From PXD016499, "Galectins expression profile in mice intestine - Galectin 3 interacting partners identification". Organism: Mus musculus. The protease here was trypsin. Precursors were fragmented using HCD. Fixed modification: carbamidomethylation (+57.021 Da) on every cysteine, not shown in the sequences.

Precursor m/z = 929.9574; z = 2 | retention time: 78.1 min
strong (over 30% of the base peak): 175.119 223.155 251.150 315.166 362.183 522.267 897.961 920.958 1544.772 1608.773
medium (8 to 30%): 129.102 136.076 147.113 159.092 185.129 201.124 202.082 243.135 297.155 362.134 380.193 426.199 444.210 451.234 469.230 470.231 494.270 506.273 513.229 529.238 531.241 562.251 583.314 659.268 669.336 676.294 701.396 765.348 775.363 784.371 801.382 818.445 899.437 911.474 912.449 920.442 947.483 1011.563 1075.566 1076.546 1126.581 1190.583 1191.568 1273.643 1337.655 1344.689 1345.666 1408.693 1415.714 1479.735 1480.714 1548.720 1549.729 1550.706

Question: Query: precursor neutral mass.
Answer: 1857.900 Da. Working: subtract the proton mass 1.00728 from the m/z, then multiply by 2.

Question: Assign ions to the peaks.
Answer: 175.119 -> y1, 506.273 -> y4, 818.445 -> y8, 1075.566 -> y10, 1190.583 -> y11, 1337.655 -> y12, 1408.693 -> y13, 1479.735 -> y14, 1608.773 -> y15, 251.150 -> b2, 380.193 -> b3, 451.234 -> b4, 522.267 -> b5, 669.336 -> b6, 784.371 -> b7, 1011.563 -> y10-CH4SO, 1126.581 -> y11-CH4SO, 1344.689 -> y13-CH4SO, 1544.772 -> y15-CH4SO, 362.183 -> b3-H2O, 223.155 -> a2, 494.270 -> a5, 897.961 -> parent-CH4SO^2, 920.958 -> parent-H2O^2, 243.135 -> internal IE

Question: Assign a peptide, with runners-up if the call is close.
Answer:
1. HIEAAFDQEAAAVLM[+15.9949]AR (0.99)

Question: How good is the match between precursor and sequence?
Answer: That is an error of -2.2 ppm, since the calculated m/z is 929.9594.

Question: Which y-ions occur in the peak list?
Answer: y1, y4, y8, y10, y11, y12, y13, y14 and y15.